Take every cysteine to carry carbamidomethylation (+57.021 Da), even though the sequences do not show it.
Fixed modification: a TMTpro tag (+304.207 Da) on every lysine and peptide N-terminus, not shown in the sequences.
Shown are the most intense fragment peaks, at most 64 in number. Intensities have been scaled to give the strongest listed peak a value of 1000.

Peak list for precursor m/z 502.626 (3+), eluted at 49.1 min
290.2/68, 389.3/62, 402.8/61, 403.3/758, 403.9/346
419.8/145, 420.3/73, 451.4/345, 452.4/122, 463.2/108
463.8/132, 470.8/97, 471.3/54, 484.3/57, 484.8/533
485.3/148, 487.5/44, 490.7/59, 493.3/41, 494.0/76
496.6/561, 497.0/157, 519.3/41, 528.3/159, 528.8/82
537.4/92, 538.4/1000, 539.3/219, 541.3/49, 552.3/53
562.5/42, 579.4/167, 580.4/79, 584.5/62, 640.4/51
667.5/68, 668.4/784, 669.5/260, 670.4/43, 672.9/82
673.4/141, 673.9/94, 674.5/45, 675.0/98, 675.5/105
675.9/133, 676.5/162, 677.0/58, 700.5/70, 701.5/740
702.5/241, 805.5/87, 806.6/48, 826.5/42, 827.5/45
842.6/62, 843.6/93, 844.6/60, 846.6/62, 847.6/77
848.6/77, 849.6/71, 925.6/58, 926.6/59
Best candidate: CNLLYSK 0.90
Elemental formula: C55[13C]14H114N12[15N]4O18S
Share of listed intensity explained: 51%
Bonds covered: 4 of 6
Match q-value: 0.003
Protein's organism: Macaca mulatta
Residues the ladder does not order: C1-N2
Matched peaks: 538.4 y2; 403.3 b4 2+; 701.5 y3; 496.6 p-H2O 3+; 484.8 b5 2+; 451.4 y1; 702.5 y3 isotope; 539.3 y2 isotope; 579.4 b2; 528.3 b6 2+; 452.4 y1 isotope; 675.5 b3-NH3; 805.5 b4; 580.4 b2 isotope; 806.6 b4 isotope

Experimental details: Sampled organism(s): Macaca mulatta. Sample details: run type: fraction series; material: seminal fluid; mixed conditions: pre-THC, moderate THC, heavy THC and post-discontinuation samples plus pooled reference. Digestion was done with trypsin. The instrument in this experiment was Orbitrap Fusion. Fragment tolerance: 0.5 m/z.